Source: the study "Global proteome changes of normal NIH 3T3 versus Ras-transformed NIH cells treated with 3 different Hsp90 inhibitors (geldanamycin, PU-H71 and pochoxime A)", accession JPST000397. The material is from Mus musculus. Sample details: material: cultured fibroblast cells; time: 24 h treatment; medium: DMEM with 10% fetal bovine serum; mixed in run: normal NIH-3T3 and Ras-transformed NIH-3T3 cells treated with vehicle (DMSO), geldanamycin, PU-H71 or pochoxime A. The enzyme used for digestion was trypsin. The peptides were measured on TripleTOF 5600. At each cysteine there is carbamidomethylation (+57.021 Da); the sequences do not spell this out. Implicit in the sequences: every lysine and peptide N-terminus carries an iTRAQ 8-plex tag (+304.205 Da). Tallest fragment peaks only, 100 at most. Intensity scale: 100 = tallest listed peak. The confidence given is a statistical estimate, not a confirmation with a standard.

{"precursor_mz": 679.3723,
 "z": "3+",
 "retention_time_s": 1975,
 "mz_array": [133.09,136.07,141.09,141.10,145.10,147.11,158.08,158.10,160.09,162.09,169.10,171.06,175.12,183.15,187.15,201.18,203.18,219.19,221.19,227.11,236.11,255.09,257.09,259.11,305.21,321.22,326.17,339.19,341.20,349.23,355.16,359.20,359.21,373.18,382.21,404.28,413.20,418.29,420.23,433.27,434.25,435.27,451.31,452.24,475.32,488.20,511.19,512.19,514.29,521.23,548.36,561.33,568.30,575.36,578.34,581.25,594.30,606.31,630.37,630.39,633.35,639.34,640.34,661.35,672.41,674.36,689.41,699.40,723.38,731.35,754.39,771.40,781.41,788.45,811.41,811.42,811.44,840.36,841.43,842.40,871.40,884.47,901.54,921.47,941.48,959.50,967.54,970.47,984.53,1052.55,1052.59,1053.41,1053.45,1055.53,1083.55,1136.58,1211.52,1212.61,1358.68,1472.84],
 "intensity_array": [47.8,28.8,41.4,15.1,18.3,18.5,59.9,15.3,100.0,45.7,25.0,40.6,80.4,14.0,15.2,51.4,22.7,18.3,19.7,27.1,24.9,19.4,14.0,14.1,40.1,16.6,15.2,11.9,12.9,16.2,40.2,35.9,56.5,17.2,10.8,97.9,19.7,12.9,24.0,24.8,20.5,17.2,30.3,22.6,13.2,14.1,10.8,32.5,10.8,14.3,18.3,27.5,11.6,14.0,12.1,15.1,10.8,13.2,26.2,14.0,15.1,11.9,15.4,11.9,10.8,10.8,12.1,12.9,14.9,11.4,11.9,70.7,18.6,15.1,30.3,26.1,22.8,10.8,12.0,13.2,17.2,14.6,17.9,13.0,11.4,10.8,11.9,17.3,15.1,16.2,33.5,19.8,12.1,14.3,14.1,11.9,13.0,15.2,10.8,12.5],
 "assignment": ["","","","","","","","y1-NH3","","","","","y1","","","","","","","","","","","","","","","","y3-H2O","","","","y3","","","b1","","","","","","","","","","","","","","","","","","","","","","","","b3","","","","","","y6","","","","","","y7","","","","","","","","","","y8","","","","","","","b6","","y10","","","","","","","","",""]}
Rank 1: VPEPEQPALPSLDPSR 90%
PTMs: only the fixed ones
Calculated monoisotopic mass: 2035.0893 Da
Explained intensity: 19%